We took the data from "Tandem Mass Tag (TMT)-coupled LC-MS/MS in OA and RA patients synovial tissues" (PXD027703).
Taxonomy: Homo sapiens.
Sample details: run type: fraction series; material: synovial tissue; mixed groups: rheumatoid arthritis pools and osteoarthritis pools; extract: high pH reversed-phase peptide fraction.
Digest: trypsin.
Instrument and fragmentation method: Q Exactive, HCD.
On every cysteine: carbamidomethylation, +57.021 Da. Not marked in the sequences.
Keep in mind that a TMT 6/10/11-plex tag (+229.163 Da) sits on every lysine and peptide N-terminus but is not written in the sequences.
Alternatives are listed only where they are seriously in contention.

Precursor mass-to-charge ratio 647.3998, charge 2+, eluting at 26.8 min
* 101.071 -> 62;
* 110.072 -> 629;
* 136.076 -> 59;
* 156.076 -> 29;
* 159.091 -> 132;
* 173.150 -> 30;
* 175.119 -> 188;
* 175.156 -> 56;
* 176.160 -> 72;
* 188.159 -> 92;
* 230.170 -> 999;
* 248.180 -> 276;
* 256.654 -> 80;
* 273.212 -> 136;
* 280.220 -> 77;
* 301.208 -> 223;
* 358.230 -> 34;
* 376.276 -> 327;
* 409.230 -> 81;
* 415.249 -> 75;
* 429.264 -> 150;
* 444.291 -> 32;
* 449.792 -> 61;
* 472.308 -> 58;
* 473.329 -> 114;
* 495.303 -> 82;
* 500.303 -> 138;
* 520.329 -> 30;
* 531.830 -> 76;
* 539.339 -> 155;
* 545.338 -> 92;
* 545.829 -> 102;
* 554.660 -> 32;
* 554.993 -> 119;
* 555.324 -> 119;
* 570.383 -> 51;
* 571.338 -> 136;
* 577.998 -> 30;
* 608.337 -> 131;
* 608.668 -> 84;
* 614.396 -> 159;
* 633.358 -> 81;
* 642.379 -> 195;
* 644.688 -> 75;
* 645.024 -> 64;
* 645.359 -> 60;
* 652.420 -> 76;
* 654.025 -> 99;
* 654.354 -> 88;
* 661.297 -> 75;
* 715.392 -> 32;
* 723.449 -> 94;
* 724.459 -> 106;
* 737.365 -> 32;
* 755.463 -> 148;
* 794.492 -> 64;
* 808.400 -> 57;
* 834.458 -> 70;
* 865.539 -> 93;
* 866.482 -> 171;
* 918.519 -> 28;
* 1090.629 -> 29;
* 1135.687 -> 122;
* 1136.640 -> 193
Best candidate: AQAAALYK (prob. 99%)
PTMs: only the fixed ones; Molecular formula: C54[13C]8H102N12[15N]2O15; Share of listed intensity explained: 41%; Cleavages seen: 7 of 7; From protein: Macrophage-capping protein (CAPG, P40121); Position in protein: 246-253; Organism: Homo sapiens; Observed mass: 1292.785 Da; Order not shown by the fragments: none
What each peak is:
* 101.071 -> 62 immonium Q;
* 110.072 -> 629 unknown;
* 136.076 -> 59 immonium Y;
* 156.076 -> 29 unknown;
* 159.091 -> 132 unknown;
* 173.150 -> 30 unknown;
* 175.119 -> 188 unknown;
* 175.156 -> 56 unknown;
* 176.160 -> 72 unknown;
* 188.159 -> 92 unknown;
* 230.170 -> 999 tag ion;
* 248.180 -> 276 unknown;
* 256.654 -> 80 unknown;
* 273.212 -> 136 a1+;
* 280.220 -> 77 unknown;
* 301.208 -> 223 b1+;
* 358.230 -> 34 unknown;
* 376.276 -> 327 y1+;
* 409.230 -> 81 unknown;
* 415.249 -> 75 unknown;
* 429.264 -> 150 b2+;
* 444.291 -> 32 unknown;
* 449.792 -> 61 unknown;
* 472.308 -> 58 a3+;
* 473.329 -> 114 unknown;
* 495.303 -> 82 unknown;
* 500.303 -> 138 b3+;
* 520.329 -> 30 unknown;
* 531.830 -> 76 unknown;
* 539.339 -> 155 y2+;
* 545.338 -> 92 unknown;
* 545.829 -> 102 unknown;
* 554.660 -> 32 unknown;
* 554.993 -> 119 unknown;
* 555.324 -> 119 unknown;
* 570.383 -> 51 unknown;
* 571.338 -> 136 b4+;
* 577.998 -> 30 unknown;
* 608.337 -> 131 unknown;
* 608.668 -> 84 unknown;
* 614.396 -> 159 unknown;
* 633.358 -> 81 unknown;
* 642.379 -> 195 b5+;
* 644.688 -> 75 unknown;
* 645.024 -> 64 unknown;
* 645.359 -> 60 unknown;
* 652.420 -> 76 y3+;
* 654.025 -> 99 unknown;
* 654.354 -> 88 unknown;
* 661.297 -> 75 unknown;
* 715.392 -> 32 unknown;
* 723.449 -> 94 y4+;
* 724.459 -> 106 unknown;
* 737.365 -> 32 unknown;
* 755.463 -> 148 b6+;
* 794.492 -> 64 y5+;
* 808.400 -> 57 unknown;
* 834.458 -> 70 unknown;
* 865.539 -> 93 y6+;
* 866.482 -> 171 unknown;
* 918.519 -> 28 b7+;
* 1090.629 -> 29 unknown;
* 1135.687 -> 122 unknown;
* 1136.640 -> 193 unknown